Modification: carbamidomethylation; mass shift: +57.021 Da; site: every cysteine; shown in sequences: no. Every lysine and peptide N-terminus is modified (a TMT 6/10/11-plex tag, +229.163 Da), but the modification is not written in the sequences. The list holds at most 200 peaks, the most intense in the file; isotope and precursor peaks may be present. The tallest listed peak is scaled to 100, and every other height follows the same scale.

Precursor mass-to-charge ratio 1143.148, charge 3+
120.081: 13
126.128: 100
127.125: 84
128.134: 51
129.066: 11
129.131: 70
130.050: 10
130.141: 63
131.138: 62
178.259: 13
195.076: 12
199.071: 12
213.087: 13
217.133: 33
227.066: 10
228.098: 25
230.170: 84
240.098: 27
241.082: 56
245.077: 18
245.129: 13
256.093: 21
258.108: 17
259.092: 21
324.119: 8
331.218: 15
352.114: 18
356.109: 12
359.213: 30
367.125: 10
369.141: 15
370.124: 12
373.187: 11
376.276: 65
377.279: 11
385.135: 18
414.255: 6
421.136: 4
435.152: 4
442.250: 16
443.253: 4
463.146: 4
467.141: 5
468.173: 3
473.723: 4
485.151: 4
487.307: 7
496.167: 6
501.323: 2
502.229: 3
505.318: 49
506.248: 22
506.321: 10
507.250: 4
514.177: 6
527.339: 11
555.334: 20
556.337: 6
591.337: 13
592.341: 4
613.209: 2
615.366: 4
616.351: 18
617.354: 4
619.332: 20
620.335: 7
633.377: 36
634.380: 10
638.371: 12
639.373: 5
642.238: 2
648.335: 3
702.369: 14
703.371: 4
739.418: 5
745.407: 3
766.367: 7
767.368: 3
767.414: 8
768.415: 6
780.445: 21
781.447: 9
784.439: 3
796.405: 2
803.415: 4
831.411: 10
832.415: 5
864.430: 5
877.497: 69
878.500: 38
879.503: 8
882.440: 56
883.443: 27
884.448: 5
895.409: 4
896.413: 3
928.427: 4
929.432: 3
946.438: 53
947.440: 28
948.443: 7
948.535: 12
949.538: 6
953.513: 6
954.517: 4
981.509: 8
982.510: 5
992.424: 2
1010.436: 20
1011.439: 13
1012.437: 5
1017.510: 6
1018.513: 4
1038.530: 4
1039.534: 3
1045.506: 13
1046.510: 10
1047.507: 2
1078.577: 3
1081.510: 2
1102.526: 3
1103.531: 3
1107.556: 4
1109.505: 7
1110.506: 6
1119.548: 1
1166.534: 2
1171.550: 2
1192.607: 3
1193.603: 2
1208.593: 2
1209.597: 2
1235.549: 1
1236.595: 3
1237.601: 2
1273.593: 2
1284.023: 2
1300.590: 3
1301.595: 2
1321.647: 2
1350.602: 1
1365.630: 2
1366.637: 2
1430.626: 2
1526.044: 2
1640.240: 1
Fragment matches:
| m/z | ion |
|---|---|
| 376.276 | y1 |
| 505.318 | y2 |
| 633.377 | y3 |
| 780.445 | y4 |
| 877.497 | y5 |
| 948.535 | y6 |
| 1192.607 | y8 |
| 1321.647 | y9 |
| 359.213 | b1 |
| 506.248 | b2 |
| 619.332 | b3 |
| 766.367 | b4 |
| 895.409 | b5 |
| 1010.436 | b6 |
| 1109.505 | b7 |
| 1166.534 | b8 |
| 487.307 | y2-H2O |
| 615.366 | y3-H2O |
| 616.351 | y3-NH3 |
| 442.250 | b2-CH4SO |
| 555.334 | b3-CH4SO |
| 702.369 | b4-CH4SO |
| 831.411 | b5-CH4SO |
| 946.438 | b6-CH4SO |
| 992.424 | b6-H2O |
| 1045.506 | b7-CH4SO |
| 1102.526 | b8-CH4SO |
| 1235.549 | b9-H3PO4 |
| 331.218 | a1 |
| 591.337 | a3 |
| 1081.510 | a7 |
| 373.187 | int(PFQ) |
| 502.229 | int(PFQE) |
| 120.081 | F immonium |
| 230.170 | cleaved tag |
| 126.128 | reporter |
| 127.125 | reporter |
| 128.134 | reporter |
| 129.131 | reporter |
| 130.141 | reporter |
| 131.138 | reporter |
| 377.279 | y1 13C |
| 443.253 | b2-CH4SO 13C |
| 506.321 | y2 13C |
| 507.250 | b2 13C |
| 556.337 | b3-CH4SO 13C |
| 592.341 | a3 13C |
| 617.354 | y3-NH3 13C |
| 620.335 | b3 13C |
| 634.380 | y3 13C |
| 703.371 | b4-CH4SO 13C |
| 767.368 | b4 13C |
| 781.447 | y4 13C |
| 832.415 | b5-CH4SO 13C |
| 878.500 | y5 13C |
| 879.503 | y5 13C2 |
| 896.413 | b5 13C |
| 947.440 | b6-CH4SO 13C |
| 948.443 | b6-CH4SO 13C2 |
| 949.538 | y6 13C |
| 1011.439 | b6 13C |
| 1012.437 | b6 13C2 |
| 1046.510 | b7-CH4SO 13C |
| 1047.507 | b7-CH4SO 13C2 |
| 1103.531 | b8-CH4SO 13C |
| 1110.506 | b7 13C |
| 1193.603 | y8 13C |
Candidate peptides:
  EM[+15.9949]LM[+15.9949]EDVGS[+79.9663]EEEQEEEDEAPFQEK, probability 99%
Molecular formula: C133[13C]8H218N29[15N]2O61PS2 | Protein match: Nuclear ubiquitous casein and cyclin-dependent kinase substrate 1 (NUCKS1, Q9H1E3) | Organism: Homo sapiens

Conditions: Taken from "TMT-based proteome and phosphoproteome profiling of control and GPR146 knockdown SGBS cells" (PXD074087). Biological source: Homo sapiens. The study asks how the orphan receptor GPR146 shapes protein abundance and phosphorylation signalling in human SGBS preadipocytes. Control and GPR146 knockdown cells (three replicates each) were multiplexed with TMT6plex and analysed as total proteome input and as TiO2-enriched phosphopeptides, each fractionated by high-pH reversed phase. Sample details: strain: SGBS; material: preadipocyte cells; extract: TiO2-enriched phosphopeptides; multiplexed conditions: control and GPR146 knockdown, 3 replicates each. Digest: trypsin. MS2 spectra: HCD, acquired on Orbitrap Fusion Lumos.